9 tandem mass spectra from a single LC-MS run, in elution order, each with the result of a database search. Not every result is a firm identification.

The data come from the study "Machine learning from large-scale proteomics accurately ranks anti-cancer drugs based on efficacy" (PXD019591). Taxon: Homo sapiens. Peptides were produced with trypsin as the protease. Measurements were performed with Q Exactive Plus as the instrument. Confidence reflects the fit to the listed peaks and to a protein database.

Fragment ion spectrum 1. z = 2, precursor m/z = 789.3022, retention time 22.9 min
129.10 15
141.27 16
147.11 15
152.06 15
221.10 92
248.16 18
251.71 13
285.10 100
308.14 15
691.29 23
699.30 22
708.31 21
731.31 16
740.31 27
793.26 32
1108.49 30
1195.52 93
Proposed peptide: M[Oxidation]HSTGTGSS[Phospho]C[Carbamidomethyl]DLTK
ID confidence: 0.30
Alternative assignments: M[Oxidation]HSTGTGS[Phospho]SC[Carbamidomethyl]DLTK (0.25); M[Oxidation]HST[Phospho]GTGSSC[Carbamidomethyl]DLTK (0.15); M[Oxidation]HSTGT[Phospho]GSSC[Carbamidomethyl]DLTK (0.15)
Positional isomers that this scan does not fully resolve.
Species: Homo sapiens; Measured neutral mass: 1576.590 Da
Explained peaks (best match):
ion	m/z
y1-H2O	129.10
y1	147.11
b2-CH4SO	221.10
y2	248.16
b2	285.10
b3-CH4SO	308.14
parent-H3PO4++	740.31
y11-H3PO4	1108.49
y12-H3PO4	1195.52

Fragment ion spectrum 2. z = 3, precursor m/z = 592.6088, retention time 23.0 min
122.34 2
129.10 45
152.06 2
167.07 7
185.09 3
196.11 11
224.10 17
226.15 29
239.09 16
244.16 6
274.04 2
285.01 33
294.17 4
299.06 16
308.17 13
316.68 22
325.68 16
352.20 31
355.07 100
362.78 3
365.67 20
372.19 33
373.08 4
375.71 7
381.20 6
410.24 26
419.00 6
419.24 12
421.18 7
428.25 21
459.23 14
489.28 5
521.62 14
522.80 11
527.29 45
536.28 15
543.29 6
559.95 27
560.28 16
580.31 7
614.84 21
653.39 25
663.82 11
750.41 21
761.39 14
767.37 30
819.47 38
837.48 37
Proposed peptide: GS[Phospho]PKPSPQPS[Phospho]PKPSPK
ID confidence: 0.90
Bond coverage: 5 of 15; Species: Homo sapiens; Measured neutral mass: 1774.805 Da; Stretches of unproven order: G1-K4, P5-Q8, P9-S10, P11-K12, P13-S14, P15-K16
Explained peaks:
ion	m/z
y1-H2O	129.10
b3-H3PO4	224.10
y2	244.16
b4-H3PO4	352.20
b8-H3PO4++	381.20
y4-H2O	410.24
b8-H2O++	421.18
y4	428.25
y8++	459.23
y10-H3PO4++	522.80
b6-H3PO4	536.28
parent-H3PO4+++	559.95
y12-H3PO4++	614.84
y6	653.39
y12++	663.82
b8-H3PO4	761.39
y8-H3PO4	819.47

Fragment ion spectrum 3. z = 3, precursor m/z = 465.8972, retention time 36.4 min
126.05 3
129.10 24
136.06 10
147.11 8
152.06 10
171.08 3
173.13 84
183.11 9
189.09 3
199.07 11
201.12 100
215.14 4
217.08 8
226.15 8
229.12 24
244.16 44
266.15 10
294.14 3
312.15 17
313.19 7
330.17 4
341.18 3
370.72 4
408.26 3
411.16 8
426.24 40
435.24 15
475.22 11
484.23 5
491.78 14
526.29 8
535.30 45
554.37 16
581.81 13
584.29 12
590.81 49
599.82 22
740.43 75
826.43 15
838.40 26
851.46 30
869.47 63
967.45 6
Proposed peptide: no peptide assigned
Measured neutral mass: 1394.670 Da

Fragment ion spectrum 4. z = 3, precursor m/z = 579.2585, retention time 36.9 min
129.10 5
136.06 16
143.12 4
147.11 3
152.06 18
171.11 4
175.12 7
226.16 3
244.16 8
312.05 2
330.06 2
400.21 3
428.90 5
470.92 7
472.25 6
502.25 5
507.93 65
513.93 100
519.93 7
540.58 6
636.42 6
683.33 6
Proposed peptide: no confident match
Measured neutral mass: 1734.754 Da

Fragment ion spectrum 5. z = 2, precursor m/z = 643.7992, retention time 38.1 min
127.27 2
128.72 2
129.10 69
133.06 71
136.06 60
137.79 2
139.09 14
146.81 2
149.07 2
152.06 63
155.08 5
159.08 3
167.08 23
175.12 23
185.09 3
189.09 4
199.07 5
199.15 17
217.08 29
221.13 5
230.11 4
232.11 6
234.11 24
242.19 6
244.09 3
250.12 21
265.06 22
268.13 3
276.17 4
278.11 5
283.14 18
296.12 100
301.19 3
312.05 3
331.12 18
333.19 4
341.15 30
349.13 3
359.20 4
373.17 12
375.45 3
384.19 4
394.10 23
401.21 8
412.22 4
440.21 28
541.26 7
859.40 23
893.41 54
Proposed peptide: none found
Measured neutral mass: 1285.584 Da

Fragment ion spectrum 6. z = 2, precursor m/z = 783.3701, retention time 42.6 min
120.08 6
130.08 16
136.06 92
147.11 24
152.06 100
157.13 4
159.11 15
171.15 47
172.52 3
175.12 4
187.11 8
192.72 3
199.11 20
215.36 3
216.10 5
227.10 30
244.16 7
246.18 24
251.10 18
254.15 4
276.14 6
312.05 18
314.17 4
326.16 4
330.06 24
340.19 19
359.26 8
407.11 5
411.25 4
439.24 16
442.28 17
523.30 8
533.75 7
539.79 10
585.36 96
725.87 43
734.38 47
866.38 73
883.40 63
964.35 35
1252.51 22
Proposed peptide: none found
Measured neutral mass: 1564.726 Da

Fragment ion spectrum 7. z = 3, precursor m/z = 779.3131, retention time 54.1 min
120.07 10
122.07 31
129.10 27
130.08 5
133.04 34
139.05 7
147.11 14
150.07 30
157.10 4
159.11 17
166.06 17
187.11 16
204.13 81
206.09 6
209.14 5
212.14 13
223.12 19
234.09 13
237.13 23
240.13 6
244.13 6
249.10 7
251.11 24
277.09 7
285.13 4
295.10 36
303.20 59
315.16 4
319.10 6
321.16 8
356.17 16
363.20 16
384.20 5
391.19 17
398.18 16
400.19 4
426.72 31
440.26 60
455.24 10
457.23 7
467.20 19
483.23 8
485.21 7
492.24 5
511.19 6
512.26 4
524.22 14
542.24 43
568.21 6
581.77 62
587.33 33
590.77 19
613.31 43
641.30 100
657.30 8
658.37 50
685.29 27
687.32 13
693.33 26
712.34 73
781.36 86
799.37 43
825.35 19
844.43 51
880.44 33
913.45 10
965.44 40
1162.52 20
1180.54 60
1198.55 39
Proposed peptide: no reliable match
Measured neutral mass: 2334.917 Da

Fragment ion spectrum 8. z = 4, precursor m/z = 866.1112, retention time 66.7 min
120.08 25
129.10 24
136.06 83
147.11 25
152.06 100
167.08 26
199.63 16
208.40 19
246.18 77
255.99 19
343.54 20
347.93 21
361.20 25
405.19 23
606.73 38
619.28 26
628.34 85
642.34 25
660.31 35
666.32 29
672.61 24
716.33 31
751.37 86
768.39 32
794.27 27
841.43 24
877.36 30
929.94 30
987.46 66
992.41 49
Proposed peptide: unassigned
Measured neutral mass: 3460.416 Da

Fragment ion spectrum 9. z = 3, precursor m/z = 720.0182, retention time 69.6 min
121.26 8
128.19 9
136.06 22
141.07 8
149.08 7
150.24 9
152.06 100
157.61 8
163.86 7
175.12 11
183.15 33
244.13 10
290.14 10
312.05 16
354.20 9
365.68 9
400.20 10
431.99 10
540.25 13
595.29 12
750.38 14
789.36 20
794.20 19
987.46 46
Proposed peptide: not identified
Measured neutral mass: 2157.033 Da